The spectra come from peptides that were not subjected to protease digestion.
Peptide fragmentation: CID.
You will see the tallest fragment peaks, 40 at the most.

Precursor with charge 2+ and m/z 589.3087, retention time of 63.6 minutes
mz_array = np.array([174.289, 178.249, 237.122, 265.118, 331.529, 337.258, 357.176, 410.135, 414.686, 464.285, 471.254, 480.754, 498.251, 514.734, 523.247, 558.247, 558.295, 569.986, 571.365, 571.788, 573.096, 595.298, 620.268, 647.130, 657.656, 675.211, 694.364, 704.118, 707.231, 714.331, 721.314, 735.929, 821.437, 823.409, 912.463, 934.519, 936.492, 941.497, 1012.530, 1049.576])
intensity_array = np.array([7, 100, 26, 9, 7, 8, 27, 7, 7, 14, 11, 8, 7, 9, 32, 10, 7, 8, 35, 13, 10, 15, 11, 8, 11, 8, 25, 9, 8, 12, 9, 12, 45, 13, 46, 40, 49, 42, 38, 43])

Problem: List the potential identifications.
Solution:
1) NEIEEVKVAF | 99%

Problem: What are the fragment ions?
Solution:
237.12 y2
357.18 b3
464.29 y4
471.25 b8^2
498.25 b9-17^2
714.33 b6
821.44 y7
934.52 y8
941.50 b8
1012.53 b9

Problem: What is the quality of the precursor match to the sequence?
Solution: The mass error is +0.2 ppm, as the calculated m/z is 589.3086.

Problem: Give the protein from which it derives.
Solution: Centromere protein H (CENPH, Q9H3R5), residues 87 to 96.

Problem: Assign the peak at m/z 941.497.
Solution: m/z 941.497: b8, the first 8 residues (NEIEEVKV), charge 1+.

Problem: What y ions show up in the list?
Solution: y2, y4, y7 and y8.